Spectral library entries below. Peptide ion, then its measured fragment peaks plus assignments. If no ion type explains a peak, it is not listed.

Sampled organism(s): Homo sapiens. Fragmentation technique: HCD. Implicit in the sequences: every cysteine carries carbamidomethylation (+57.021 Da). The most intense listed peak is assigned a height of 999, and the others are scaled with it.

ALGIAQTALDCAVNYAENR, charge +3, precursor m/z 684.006
101.071 115 immonium Q
102.055 104 immonium E
133.043 196 immonium C(cam)
136.075 273 immonium Y
143.118 163 int(LG-CO)
157.133 308 a2
171.112 88 int(LG)
175.119 251 y1
185.128 212 b2
214.118 72 int(VN)
242.149 192 b3
289.161 216 y2
313.186 70 int(IAQ)
327.238 151 a4
355.231 87 b4
401.201 61 int(TALD)
418.203 148 y3
489.240 420 y4
554.334 92 b6
652.302 474 y5
655.371 70 b7
708.402 64 b8-H2O
726.414 143 b8
749.320 179 y6-NH3
766.346 999 y6
848.377 89 y15²⁺
865.416 327 y7
936.445 124 y8
954.530 96 b10
1096.480 84 y9
1211.504 102 y10
Confidence: 99%

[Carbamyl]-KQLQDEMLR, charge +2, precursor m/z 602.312
84.045 79 immonium E-H2O
84.081 201 immonium K-NH3
86.097 499 immonium L/I
101.071 96 immonium Q
102.055 56 immonium E
144.113 153 a1
172.108 246 b1
175.119 184 y1
242.149 166 int(QL)
283.140 760 b2-NH3
288.203 67 y2
300.166 155 b2
357.176 63 int(LQD)
396.225 115 b3-NH3
413.250 49 b3
419.244 87 y3
452.731 52 y7²⁺
507.758 65 y8-H2O²⁺
516.760 39 y8²⁺
548.286 120 y4
593.797 185 p-NH3²⁺
663.312 299 y5
773.355 35 y6-H2O
774.344 56 y6-NH3
791.369 450 y6
904.455 999 y7
1015.494 91 y8-NH3
1032.518 96 y8
Confidence: 98%

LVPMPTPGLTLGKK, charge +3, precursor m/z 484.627
104.053 35 immonium M
129.102 647 y1-H2O
130.086 194 y1-NH3
147.112 313 y1
185.164 999 a2
213.159 267 b2
332.228 70 y3
407.261 324 y8²⁺
445.311 101 y4
457.785 63 y9²⁺
506.314 219 y10²⁺
546.358 111 y5
571.827 39 y11²⁺
581.274 68 int(PMPTPG)
716.462 74 y7
813.516 536 y8
1011.616 453 y10
Confidence: 99%